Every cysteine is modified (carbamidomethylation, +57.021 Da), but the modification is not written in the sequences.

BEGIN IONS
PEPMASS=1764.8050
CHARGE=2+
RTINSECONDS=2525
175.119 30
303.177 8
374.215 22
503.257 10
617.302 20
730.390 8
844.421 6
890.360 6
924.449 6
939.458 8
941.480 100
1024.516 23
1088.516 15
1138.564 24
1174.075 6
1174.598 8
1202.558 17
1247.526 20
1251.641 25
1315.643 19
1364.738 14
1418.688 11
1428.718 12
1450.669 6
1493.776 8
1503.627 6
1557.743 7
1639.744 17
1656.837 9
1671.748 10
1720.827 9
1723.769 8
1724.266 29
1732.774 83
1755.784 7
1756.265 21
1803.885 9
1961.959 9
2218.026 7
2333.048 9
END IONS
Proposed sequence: ADAQQN(deam)NFNKDQQSAFYEILNM(ox)PNLNEAQR
Est. probability: 0.75
Could also be: ADAQQNN(deam)FNKDQQSAFYEILNM(ox)PNLNEAQR - 0.05; ADAQQ(deam)NNFNKDQQSAFYEILNM(ox)PNLNEAQR - 0.05; ADAQ(deam)QNNFNKDQQSAFYEILNM(ox)PNLNEAQR - 0.05
Too few site-determining ions to place the modification firmly.
Ion assignments for the leading candidate: 941.480 [y8] | 175.119 [y1] | 1251.641 [y11-CH4SO] | 1138.564 [y10-CH4SO] | 1024.516 [y9-CH4SO] | 374.215 [y3] | 1756.265 [prec-NH3++] | 617.302 [y5] | 1247.526 [b11] | 1315.643 [y11] | 1202.558 [y10] | 1088.516 [y9] | 1428.718 [y12] | 1418.688 [y24-CH4SO++] | 503.257 [y4] | 1671.748 [y28++] | 1961.959 [y17-CH4SO] | 1720.827 [y14] | 1656.837 [y14-CH4SO] | 303.177 [y2] | 730.390 [y6] | 1493.776 [y13-CH4SO] | 1557.743 [y13] | 1755.784 [prec-H2O++] | 890.360 [b8] | 844.421 [y7] | 1503.627 [b13] | 924.449 [y8-NH3] | 1450.669 [y24++]

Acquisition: The protein sample was treated with trypsin for digestion. Instrument = Q Exactive HF.